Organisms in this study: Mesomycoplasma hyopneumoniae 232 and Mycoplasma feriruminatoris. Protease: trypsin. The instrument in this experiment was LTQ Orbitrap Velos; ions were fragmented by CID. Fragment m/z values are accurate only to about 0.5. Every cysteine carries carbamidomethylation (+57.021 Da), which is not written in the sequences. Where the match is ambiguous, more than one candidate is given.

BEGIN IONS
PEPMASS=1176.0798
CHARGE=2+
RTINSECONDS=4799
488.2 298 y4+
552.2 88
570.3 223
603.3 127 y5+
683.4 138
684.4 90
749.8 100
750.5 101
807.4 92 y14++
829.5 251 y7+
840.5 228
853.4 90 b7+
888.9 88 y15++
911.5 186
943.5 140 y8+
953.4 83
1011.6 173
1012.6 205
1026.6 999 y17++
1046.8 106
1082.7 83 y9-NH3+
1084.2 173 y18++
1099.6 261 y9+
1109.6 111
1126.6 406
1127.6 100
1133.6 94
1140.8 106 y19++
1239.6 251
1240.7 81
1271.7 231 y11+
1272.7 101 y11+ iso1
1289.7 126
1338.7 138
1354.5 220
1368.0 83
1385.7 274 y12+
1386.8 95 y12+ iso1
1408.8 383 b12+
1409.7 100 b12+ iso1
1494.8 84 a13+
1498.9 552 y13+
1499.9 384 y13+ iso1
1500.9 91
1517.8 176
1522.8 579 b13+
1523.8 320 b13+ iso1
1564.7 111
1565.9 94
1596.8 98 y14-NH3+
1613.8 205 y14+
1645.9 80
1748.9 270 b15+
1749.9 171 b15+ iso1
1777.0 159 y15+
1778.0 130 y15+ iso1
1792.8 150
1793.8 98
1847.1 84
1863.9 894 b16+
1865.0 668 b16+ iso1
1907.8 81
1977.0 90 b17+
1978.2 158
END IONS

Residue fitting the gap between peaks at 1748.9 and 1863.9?
The distance between the peaks is 115.0, which fits the residue mass of aspartate (D), 115.0.

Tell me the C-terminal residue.
K (lysine).

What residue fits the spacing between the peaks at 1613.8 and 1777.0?
The peaks are 163.2 apart, matching tyrosine (Y) with residue mass 163.1.

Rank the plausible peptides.
AIDFQYDLNTARNPEDLDIK, confident

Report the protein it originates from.
Protein p97 cilium adhesin (P97, Q601L9, Mesomycoplasma hyopneumoniae), residues 210 to 229.

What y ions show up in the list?
y4, y5, y7, y8, y9, y11, y12, y13, y14, y15, y17, y18 and y19.

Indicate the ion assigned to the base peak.
Ion y17++ is the peak at m/z 1026.6: the last 17 residues (FQYDLNTARNPEDLDIK), charge 2+.

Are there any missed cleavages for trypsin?
Missed cleavages: 1; C-terminal to R12.